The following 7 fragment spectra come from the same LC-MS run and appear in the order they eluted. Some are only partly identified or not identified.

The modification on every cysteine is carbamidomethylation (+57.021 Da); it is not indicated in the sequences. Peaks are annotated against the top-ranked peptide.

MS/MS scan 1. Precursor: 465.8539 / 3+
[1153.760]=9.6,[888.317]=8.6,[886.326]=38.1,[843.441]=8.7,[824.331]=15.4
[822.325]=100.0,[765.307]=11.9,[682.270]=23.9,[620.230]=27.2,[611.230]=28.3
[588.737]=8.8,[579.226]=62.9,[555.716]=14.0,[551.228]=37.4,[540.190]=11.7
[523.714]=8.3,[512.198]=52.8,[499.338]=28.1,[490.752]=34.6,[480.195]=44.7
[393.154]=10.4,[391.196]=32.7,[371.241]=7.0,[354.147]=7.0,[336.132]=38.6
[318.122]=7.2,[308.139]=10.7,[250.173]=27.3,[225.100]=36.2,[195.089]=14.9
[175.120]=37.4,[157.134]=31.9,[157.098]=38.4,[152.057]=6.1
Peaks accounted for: {"175.120": "y1 +R", "391.196": "y3 +SE", "551.228": "y4 +C", "682.270": "y5 +M", "886.326": "y7 +GM(ox)", "512.198": "y8²⁺ +H", "555.716": "y9²⁺ +S", "620.230": "y10²⁺ +E", "157.098": "b2 +GV", "611.230": "b11²⁺", "765.307": "y6-CH4SO", "822.325": "y7-CH4SO", "480.195": "y8-CH4SO²⁺", "523.714": "y9-CH4SO²⁺"}
Putative peptide: GVESHGM(ox)MCSER
P(correct): 0.95
Alternatives: -

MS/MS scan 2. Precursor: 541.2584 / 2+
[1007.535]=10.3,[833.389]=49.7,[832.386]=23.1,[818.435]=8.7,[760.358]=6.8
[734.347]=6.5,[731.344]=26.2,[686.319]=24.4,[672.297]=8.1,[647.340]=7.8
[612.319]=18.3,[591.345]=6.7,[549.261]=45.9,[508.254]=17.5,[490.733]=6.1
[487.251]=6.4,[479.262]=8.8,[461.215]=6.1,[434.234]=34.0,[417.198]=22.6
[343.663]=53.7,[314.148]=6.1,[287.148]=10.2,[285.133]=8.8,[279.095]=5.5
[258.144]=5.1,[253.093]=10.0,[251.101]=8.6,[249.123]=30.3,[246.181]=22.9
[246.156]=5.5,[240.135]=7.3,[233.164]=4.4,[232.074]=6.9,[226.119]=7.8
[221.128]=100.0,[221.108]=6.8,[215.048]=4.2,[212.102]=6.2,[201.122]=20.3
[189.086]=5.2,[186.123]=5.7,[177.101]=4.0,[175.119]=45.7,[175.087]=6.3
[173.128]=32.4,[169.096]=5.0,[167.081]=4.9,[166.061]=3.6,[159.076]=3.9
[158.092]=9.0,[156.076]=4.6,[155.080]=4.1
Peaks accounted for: {"175.119": "y1 +R", "434.234": "y4 +AST", "549.261": "y5 +D", "686.319": "y6 +H", "343.663": "y6²⁺", "833.389": "y7 +F", "417.198": "y7²⁺", "490.733": "y8²⁺ +F", "249.123": "b2 +TF", "158.092": "y1-NH3", "221.128": "a2", "159.076": "internal-AS", "189.086": "internal-ST", "253.093": "internal-HD", "285.133": "internal-FH"}
Putative peptide: TFFHDASTR
P(correct): 0.99
Alternatives: -

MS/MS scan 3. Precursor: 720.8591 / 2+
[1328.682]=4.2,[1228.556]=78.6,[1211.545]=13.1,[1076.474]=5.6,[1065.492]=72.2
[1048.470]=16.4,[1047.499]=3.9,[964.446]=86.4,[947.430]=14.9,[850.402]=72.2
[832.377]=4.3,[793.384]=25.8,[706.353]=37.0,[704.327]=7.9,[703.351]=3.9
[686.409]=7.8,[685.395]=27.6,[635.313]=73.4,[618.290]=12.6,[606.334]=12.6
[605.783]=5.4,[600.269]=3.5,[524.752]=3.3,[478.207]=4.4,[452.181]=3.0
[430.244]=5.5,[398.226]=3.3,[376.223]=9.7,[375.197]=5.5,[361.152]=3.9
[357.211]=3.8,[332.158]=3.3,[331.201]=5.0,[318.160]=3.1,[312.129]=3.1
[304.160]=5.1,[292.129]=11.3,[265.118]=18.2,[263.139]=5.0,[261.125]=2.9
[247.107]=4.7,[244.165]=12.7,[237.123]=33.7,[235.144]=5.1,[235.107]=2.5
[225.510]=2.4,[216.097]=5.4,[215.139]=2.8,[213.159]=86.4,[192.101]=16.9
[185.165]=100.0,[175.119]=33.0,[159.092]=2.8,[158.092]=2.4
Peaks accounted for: {"175.119": "y1 +R", "304.160": "y2 +E", "375.197": "y3 +A", "635.313": "y5 +PY", "706.353": "y6 +A", "793.384": "y7 +S", "850.402": "y8 +G", "964.446": "y9 +N", "1065.492": "y10 +T", "1228.556": "y11 +Y", "213.159": "b2 +IV", "376.223": "b3 +Y", "158.092": "y1-NH3", "618.290": "y5-NH3", "1048.470": "y10-NH3", "185.165": "a2", "216.097": "internal-TN", "235.107": "internal-YA", "235.144": "internal-VY-CO", "237.123": "internal-YT-CO", "247.107": "internal-YT-H2O", "263.139": "internal-VY", "265.118": "internal-YT", "332.158": "internal-APY"}
Putative peptide: IVYTNGSAPYAER
P(correct): 0.99
Alternatives: -

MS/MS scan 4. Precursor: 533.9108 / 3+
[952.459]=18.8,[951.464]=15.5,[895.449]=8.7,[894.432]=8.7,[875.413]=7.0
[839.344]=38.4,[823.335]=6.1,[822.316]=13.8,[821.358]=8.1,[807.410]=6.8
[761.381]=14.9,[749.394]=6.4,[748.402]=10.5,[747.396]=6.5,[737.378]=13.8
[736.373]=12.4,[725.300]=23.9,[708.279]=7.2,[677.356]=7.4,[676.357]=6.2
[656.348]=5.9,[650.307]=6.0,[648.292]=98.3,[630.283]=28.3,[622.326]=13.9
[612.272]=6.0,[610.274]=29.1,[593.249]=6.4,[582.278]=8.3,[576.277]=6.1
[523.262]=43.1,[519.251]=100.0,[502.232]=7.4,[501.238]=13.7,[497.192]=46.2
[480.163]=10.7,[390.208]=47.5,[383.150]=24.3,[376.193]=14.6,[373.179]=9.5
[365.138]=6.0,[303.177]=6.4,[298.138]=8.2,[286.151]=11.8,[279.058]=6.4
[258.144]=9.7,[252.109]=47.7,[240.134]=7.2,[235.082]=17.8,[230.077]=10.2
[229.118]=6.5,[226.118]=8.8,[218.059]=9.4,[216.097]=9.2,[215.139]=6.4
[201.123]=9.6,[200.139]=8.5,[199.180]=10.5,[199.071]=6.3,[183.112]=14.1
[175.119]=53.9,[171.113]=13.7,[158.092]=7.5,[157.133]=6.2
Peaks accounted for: {"175.119": "y1 +R", "303.177": "y2 +Q", "390.208": "y3 +S", "519.251": "y4 +E", "648.292": "y5 +E", "761.381": "y6 +L", "875.413": "y7 +N", "252.109": "b2 +NH", "383.150": "b3 +M", "497.192": "b4 +N", "610.274": "b5 +L", "725.300": "b6 +D", "839.344": "b7 +N", "158.092": "y1-NH3", "286.151": "y2-NH3", "373.179": "y3-NH3", "501.238": "y4-H2O", "630.283": "y5-H2O", "235.082": "b2-NH3", "365.138": "b3-H2O", "480.163": "b4-NH3", "593.249": "b5-NH3", "708.279": "b6-NH3", "822.316": "b7-NH3", "582.278": "a5", "201.123": "internal-LD-CO", "216.097": "internal-SQ", "229.118": "internal-LD", "230.077": "internal-DN"}
Putative peptide: NHMNLDNLEESQR
P(correct): 0.99
Alternatives: -
Probably mixed in: LGSANVFSNR, 2+, precursor 532.78. Ions: b2 171.113, b3 258.144, y3 376.193, y4 523.262, y5 622.326, y6 736.373, y7 807.410, y9 951.464

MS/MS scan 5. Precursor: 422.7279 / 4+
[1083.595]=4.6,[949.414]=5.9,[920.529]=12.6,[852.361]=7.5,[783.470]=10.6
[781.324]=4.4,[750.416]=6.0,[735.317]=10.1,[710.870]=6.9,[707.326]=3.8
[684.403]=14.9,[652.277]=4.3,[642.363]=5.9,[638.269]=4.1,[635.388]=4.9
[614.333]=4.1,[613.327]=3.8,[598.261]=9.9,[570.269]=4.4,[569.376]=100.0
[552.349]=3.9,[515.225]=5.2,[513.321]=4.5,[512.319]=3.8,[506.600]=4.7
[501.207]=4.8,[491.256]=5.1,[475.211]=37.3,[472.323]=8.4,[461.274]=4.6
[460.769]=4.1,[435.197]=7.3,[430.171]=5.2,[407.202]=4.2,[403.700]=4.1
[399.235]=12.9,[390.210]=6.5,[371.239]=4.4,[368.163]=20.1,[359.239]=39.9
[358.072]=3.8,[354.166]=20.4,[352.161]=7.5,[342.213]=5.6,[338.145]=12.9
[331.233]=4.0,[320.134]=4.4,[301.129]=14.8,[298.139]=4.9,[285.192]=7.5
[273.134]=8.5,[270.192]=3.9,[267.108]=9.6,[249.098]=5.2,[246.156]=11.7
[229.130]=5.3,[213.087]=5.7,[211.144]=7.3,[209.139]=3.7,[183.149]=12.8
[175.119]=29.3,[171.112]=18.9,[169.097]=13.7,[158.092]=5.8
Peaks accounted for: {"175.119": "y1 +R", "371.239": "y3 +PV", "949.414": "b8", "475.211": "b8²⁺", "158.092": "y1-NH3"}
Putative peptide: AMLMRACDVRLPVR
P(correct): 0.60
Alternatives: -

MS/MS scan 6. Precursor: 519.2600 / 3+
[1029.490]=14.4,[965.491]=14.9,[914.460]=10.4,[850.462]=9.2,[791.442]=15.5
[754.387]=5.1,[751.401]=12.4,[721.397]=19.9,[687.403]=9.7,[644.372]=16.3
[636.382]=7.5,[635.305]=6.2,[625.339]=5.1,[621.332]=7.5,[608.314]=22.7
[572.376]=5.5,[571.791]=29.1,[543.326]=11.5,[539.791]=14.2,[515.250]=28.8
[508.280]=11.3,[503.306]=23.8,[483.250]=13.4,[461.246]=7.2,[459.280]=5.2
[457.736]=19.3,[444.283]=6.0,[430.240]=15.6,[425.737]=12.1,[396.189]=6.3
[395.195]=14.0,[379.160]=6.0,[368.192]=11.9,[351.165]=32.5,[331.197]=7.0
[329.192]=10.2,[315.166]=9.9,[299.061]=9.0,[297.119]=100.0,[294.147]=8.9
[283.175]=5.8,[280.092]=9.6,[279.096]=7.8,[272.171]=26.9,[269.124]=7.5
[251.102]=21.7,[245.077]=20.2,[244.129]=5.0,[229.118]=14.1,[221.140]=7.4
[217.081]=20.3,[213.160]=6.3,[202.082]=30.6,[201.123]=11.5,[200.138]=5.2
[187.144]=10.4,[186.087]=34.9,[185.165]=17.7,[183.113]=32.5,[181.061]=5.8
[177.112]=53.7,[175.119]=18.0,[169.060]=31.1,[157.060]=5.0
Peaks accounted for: {"294.147": "y2 +M(ox)K", "395.195": "y3 +T", "508.280": "y4 +L", "636.382": "y5 +K", "751.401": "y6 +D", "914.460": "y7 +Y", "457.736": "y7²⁺", "1029.490": "y8 +D", "515.250": "y8²⁺", "571.791": "y9²⁺ +L", "621.332": "y10²⁺ +V", "331.197": "y3-CH4SO", "444.283": "y4-CH4SO", "572.376": "y5-CH4SO", "687.403": "y6-CH4SO", "850.462": "y7-CH4SO", "425.737": "y7-CH4SO²⁺", "965.491": "y8-CH4SO", "483.250": "y8-CH4SO²⁺", "539.791": "y9-CH4SO²⁺", "169.060": "b2-H2O", "297.119": "b3-H2O", "396.189": "b4-H2O"}
Putative peptide: EGQVLDYDKLTM(ox)K
P(correct): 0.99
Alternatives: -
Probably mixed in: SNILFTNAR, 2+, precursor 518.28. Ions: y1 175.119, b2 202.082, b3 315.166, y4 461.246, y5 608.314, y6 721.397

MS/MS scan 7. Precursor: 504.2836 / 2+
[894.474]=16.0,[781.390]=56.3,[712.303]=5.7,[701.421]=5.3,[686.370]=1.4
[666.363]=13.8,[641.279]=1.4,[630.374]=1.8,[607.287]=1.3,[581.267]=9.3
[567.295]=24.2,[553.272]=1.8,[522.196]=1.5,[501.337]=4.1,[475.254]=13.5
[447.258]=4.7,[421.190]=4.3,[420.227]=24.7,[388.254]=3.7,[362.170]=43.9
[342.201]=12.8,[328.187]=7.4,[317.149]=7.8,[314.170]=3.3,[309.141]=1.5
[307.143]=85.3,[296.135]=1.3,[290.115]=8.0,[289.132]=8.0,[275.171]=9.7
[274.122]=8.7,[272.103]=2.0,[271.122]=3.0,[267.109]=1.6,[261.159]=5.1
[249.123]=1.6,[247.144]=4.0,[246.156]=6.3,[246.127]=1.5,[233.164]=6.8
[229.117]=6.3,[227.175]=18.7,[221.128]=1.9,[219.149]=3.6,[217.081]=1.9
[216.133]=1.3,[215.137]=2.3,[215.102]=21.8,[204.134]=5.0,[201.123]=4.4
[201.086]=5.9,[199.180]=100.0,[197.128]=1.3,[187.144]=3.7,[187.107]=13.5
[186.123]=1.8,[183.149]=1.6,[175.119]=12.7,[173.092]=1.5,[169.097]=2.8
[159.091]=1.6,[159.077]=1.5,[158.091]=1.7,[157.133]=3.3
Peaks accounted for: {"307.143": "y2 +CK", "420.227": "y3 +I", "567.295": "y4 +F", "666.363": "y5 +V", "781.390": "y6 +D", "894.474": "y7 +I", "227.175": "b2 +II", "342.201": "b3 +D", "701.421": "b6 +VFI", "289.132": "y2-H2O", "290.115": "y2-NH3", "199.180": "a2", "187.107": "internal-DV-CO", "201.123": "internal-ID-CO", "215.102": "internal-DV", "219.149": "internal-VF-CO", "229.117": "internal-ID", "233.164": "internal-FI-CO", "246.127": "internal-IC-CO", "247.144": "internal-VF", "261.159": "internal-FI", "274.122": "internal-IC", "328.187": "internal-IDV", "362.170": "internal-DVF", "421.190": "internal-FIC", "475.254": "internal-IDVF"}
Putative peptide: IIDVFICK
P(correct): 0.99
Alternatives: -

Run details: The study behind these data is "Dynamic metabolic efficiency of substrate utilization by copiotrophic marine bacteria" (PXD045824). Species in the dataset: Alteromonas macleodii and Ruegeria pomeroyi DSS-3. Sample conditions: strain: DSS-3; material: cells; medium: acetate. The peptides come from proteins digested with trypsin. Tandem mass spectra were obtained on Orbitrap Fusion.